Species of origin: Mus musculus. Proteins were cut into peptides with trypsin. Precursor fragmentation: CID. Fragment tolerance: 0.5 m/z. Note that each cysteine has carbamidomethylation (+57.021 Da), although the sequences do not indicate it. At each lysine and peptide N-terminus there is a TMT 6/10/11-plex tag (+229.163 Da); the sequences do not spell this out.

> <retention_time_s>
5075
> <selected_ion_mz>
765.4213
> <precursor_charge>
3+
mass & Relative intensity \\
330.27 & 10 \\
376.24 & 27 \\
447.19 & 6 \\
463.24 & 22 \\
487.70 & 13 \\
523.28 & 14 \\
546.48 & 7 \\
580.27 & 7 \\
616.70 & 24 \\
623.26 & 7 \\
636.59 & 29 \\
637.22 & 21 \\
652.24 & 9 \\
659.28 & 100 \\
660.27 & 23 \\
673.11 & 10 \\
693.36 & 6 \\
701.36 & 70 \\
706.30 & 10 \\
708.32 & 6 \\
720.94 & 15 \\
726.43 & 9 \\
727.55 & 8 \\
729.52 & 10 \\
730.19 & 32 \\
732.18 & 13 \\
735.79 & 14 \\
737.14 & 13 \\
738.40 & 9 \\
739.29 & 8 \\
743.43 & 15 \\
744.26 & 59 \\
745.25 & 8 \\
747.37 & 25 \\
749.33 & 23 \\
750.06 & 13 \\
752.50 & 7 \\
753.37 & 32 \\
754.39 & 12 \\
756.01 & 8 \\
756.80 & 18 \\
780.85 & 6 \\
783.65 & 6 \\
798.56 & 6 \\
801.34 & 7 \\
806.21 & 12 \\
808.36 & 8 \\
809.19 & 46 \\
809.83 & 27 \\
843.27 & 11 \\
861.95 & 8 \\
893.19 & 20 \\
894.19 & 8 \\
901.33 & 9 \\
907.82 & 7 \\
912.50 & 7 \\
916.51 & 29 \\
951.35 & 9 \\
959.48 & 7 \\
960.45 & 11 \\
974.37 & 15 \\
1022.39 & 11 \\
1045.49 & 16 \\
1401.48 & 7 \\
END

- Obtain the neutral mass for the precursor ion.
  Result 2293.242 Da; calc: (m/z − 1.00728) × 3.

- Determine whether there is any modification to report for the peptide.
  Affirmative: oxidation on M13.

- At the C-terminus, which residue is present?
  K, lysine.

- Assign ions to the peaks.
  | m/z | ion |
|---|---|
| 376.24 | y_1+ |
| 463.24 | y_2+ |
| 659.28 | y_4+ |
| 330.27 | y_4++ |
| 806.21 | y_5+ |
| 893.19 | y_6+ |
| 447.19 | y_6++ |
| 1022.39 | y_7+ |
| 726.43 | y_11++ |
| 730.19 | b_5+ |
| 843.27 | b_6+ |
| 974.37 | b_7+ |
| 1045.49 | b_8+ |
| 523.28 | b_8++ |
| 580.27 | b_9++ |
| 636.59 | b_10++ |
| 1401.48 | b_11+ |
| 701.36 | b_11++ |
| 916.51 | b_15++ |
| 960.45 | b_16++ |
| 735.79 | b_12-H2O++ |
| 809.19 | b_13-H2O++ |
| 660.27 | y_4+ 13C |
| 894.19 | y_6+ 13C |

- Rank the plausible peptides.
  SSVNLLMANLESM[Oxidation]PVSK
Probability correct: 99%

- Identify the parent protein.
  Calcium-dependent secretion activator 1 (Cadps, Q80TJ1), residues 343 to 359.

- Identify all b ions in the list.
  b5, b6, b7, b8, b9, b10, b11, b15 and b16.

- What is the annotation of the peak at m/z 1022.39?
  The annotation at m/z 1022.39 is y_7+, which stands for the last 7 residues (ESMPVSK), charge 1+.

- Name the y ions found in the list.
  y1, y2, y4, y5, y6, y7 and y11.